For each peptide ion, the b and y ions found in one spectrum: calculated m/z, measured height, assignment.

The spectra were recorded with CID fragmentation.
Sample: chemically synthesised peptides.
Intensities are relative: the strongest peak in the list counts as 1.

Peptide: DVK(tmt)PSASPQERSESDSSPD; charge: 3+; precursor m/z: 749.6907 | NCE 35
    mz[231.098] = 0.08 (y2)
    mz[318.130] = 0.01 (y3)
    mz[414.245] = 0.01 (b6 2+)
    mz[457.761] = 0.02 (b7 2+)
    mz[570.317] = 0.02 (b9 2+)
    mz[572.361] = 0.03 (b3)
    mz[607.221] = 0.02 (y6)
    mz[618.752] = 0.01 (y11 2+)
    mz[634.838] = 0.02 (b10 2+)
    mz[667.279] = 0.13 (y12 2+)
    mz[669.413] = 0.02 (b4)
    mz[710.795] = 0.02 (y13 2+)
    mz[712.888] = 0.03 (b11 2+)
    mz[736.263] = 0.01 (y7)
    mz[820.926] = 0.06 (b13 2+)
    mz[827.482] = 0.01 (b6)
    mz[838.356] = 0.04 (y16 2+)
    mz[864.442] = 0.03 (b14 2+)
    mz[914.514] = 0.02 (b7)
    mz[921.955] = 0.07 (b15 2+)
    mz[965.471] = 0.10 (b16 2+)
    mz[1008.987] = 1.00 (b17 2+)
    mz[1011.567] = 0.01 (b8)
    mz[1016.985] = 0.01 (y17 2+)

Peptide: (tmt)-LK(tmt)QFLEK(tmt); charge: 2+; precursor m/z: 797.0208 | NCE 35
    mz[343.254] = 0.16 (b1)
    mz[376.276] = 0.79 (y1)
    mz[488.323] = 0.10 (b4 2+)
    mz[505.318] = 0.38 (y2)
    mz[544.865] = 0.14 (b5 2+)
    mz[609.387] = 0.36 (b6 2+)
    mz[618.402] = 0.45 (y3)
    mz[625.897] = 0.61 (y6 2+)
    mz[700.512] = 0.60 (b2)
    mz[765.471] = 0.54 (y4)
    mz[828.571] = 0.43 (b3)
    mz[893.529] = 0.43 (y5)
    mz[975.639] = 0.39 (b4)
    mz[1088.723] = 0.46 (b5)
    mz[1217.766] = 1.00 (b6)
    mz[1250.787] = 0.37 (y6)

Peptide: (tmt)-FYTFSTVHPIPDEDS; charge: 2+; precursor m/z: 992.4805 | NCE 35
    mz[350.119] = 0.01 (y3)
    mz[377.239] = 0.05 (b1)
    mz[465.146] = 0.01 (y4)
    mz[540.302] = 0.06 (b2)
    mz[562.199] = 0.80 (y5)
    mz[598.775] = 0.02 (y11 2+)
    mz[606.816] = 0.38 (b8 2+)
    mz[641.350] = 0.09 (b3)
    mz[655.343] = 0.19 (b9 2+)
    mz[672.309] = 0.02 (y12 2+)
    mz[675.283] = 0.16 (y6)
    mz[711.885] = 0.44 (b10 2+)
    mz[760.411] = 0.04 (b11 2+)
    mz[772.336] = 0.41 (y7)
    mz[788.418] = 0.16 (b4)
    mz[804.365] = 0.06 (y14 2+)
    mz[817.924] = 0.37 (b12 2+)
    mz[875.450] = 0.17 (b5)
    mz[882.446] = 0.21 (b13 2+)
    mz[909.395] = 0.27 (y8)
    mz[939.959] = 0.56 (b14 2+)
    mz[976.498] = 0.17 (b6)
    mz[1008.463] = 0.02 (y9)
    mz[1075.566] = 0.71 (b7)
    mz[1109.511] = 0.02 (y10)
    mz[1196.543] = 0.04 (y11)
    mz[1212.625] = 1.00 (b8)
    mz[1309.678] = 0.05 (b9)
    mz[1343.611] = 0.02 (y12)
    mz[1422.762] = 0.42 (b10)
    mz[1444.659] = 0.02 (y13)
    mz[1607.722] = 0.04 (y14)

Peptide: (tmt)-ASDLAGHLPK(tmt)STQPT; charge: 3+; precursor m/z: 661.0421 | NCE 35
    mz[217.118] = 0.06 (y2)
    mz[301.207] = 0.03 (b1)
    mz[345.177] = 0.20 (y3)
    mz[441.238] = 1.00 (b7 2+)
    mz[445.761] = 0.03 (y6 2+)
    mz[494.287] = 0.15 (y7 2+)
    mz[497.780] = 0.95 (b8 2+)
    mz[503.266] = 0.22 (b3)
    mz[533.257] = 0.08 (y5)
    mz[546.306] = 0.12 (b9 2+)
    mz[550.829] = 0.18 (y8 2+)
    mz[616.350] = 0.25 (b4)
    mz[619.359] = 0.20 (y9 2+)
    mz[647.869] = 0.23 (y10 2+)
    mz[683.388] = 0.03 (y11 2+)
    mz[687.387] = 0.17 (b5)
    mz[724.935] = 0.12 (b10 2+)
    mz[739.930] = 0.17 (y12 2+)
    mz[744.409] = 0.35 (b6)
    mz[768.451] = 0.06 (b11 2+)
    mz[797.444] = 0.08 (y13 2+)
    mz[818.975] = 0.43 (b12 2+)
    mz[881.468] = 0.14 (b7)
    mz[883.004] = 0.45 (b13 2+)
    mz[890.514] = 0.05 (y6)
    mz[931.530] = 0.02 (b14 2+)
    mz[987.567] = 0.85 (y7)
    mz[994.552] = 0.08 (b8)
    mz[1091.605] = 0.03 (b9)
    mz[1100.651] = 0.08 (y8)

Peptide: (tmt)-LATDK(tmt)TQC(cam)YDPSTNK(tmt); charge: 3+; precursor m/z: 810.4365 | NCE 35
    mz[343.254] = 0.04 (b1)
    mz[376.276] = 0.17 (y1)
    mz[414.291] = 0.03 (b2)
    mz[445.743] = 0.02 (y6 2+)
    mz[490.319] = 0.04 (y2)
    mz[494.316] = 0.01 (b5 2+)
    mz[515.339] = 0.02 (b3)
    mz[544.839] = 0.04 (b6 2+)
    mz[591.366] = 0.04 (y3)
    mz[608.869] = 0.09 (b7 2+)
    mz[630.366] = 0.29 (b4)
    mz[671.319] = 0.01 (y9 2+)
    mz[678.398] = 0.03 (y4)
    mz[688.884] = 0.13 (b8 2+)
    mz[721.843] = 0.02 (y10 2+)
    mz[770.416] = 0.11 (b9 2+)
    mz[775.451] = 0.98 (y5)
    mz[827.929] = 1.00 (b10 2+)
    mz[876.456] = 0.02 (b11 2+)
    mz[890.478] = 0.07 (y6)
    mz[900.472] = 0.29 (y11 2+)
    mz[919.972] = 0.04 (b12 2+)
    mz[957.985] = 0.02 (y12 2+)
    mz[970.495] = 0.02 (b13 2+)
    mz[987.624] = 0.02 (b5)
    mz[1008.509] = 0.04 (y13 2+)
    mz[1027.517] = 0.05 (b14 2+)
    mz[1044.028] = 0.10 (y14 2+)
    mz[1053.541] = 0.02 (y7)
    mz[1088.672] = 0.02 (b6)
    mz[1213.572] = 0.02 (y8)
    mz[1216.730] = 0.02 (b7)
    mz[1654.851] = 0.03 (b10)

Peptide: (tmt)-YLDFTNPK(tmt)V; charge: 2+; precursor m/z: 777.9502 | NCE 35
    mz[393.234] = 0.20 (b1)
    mz[394.247] = 0.03 (y5 2+)
    mz[475.344] = 0.03 (y2)
    mz[506.318] = 0.13 (b2)
    mz[525.295] = 0.01 (y7 2+)
    mz[572.397] = 0.54 (y3)
    mz[621.345] = 1.00 (b3)
    mz[686.440] = 0.18 (y4)
    mz[719.411] = 0.63 (b8 2+)
    mz[768.413] = 0.21 (b4)
    mz[787.488] = 0.11 (y5)
    mz[869.461] = 0.10 (b5)
    mz[934.556] = 0.81 (y6)
    mz[983.504] = 0.32 (b6)
    mz[1049.583] = 0.22 (y7)
    mz[1080.556] = 0.01 (b7)
    mz[1162.667] = 0.19 (y8)